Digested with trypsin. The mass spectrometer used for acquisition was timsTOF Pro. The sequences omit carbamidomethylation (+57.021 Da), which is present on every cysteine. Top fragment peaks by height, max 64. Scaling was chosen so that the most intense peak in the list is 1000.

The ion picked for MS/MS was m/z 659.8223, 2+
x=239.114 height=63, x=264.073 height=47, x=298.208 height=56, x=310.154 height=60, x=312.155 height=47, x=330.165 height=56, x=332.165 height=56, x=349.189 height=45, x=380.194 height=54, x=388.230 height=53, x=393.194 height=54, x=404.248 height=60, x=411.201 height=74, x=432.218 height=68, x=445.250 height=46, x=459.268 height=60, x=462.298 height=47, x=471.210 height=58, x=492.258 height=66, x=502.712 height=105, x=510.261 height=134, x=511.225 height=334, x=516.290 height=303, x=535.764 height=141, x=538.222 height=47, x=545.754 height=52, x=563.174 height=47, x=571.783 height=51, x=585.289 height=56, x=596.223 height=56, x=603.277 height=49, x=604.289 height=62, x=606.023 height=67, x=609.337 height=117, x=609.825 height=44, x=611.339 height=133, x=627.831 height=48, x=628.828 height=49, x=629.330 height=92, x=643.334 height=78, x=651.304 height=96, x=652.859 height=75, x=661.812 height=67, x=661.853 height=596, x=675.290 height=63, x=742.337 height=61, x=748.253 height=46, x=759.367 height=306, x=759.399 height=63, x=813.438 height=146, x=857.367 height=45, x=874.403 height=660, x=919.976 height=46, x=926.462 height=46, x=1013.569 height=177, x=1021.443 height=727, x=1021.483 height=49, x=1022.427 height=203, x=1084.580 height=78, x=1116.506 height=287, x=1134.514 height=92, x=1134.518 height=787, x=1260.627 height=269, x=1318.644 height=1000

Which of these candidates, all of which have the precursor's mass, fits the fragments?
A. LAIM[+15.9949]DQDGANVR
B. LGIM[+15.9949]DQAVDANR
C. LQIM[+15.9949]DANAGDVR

A: LAIM[+15.9949]DQDGANVR.

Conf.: secure, 99%
Fragment annotation: 298.208 is b3, 332.165 is int AIM[+15.9949], 380.194 is y7++, 388.230 is y3, 445.250 is b4, 459.268 is y4, 502.712 is y9-NH3++, 511.225 is y9++, 516.290 is y5, 603.277 is y11++, 651.304 is p-NH3++, 742.337 is y7-NH3, 759.367 is y7, 857.367 is y8-NH3, 874.403 is y8, 1021.443 is y9, 1116.506 is y10-H2O, 1134.518 is y10, 1318.644 is p